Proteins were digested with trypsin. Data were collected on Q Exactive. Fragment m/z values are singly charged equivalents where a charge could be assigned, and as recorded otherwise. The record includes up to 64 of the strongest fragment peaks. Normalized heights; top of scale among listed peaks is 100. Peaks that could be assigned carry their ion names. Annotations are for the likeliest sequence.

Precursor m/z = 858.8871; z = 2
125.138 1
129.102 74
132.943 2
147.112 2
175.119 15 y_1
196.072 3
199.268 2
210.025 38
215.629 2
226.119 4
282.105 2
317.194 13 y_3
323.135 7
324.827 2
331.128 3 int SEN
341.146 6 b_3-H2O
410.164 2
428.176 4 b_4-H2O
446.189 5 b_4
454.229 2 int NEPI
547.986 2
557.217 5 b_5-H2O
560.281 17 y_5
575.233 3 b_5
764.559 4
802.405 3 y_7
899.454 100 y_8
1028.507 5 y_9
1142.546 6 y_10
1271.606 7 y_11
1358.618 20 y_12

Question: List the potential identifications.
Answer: DDKSENEPIENEAAR, probability 99%

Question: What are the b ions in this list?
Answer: b4 and b5.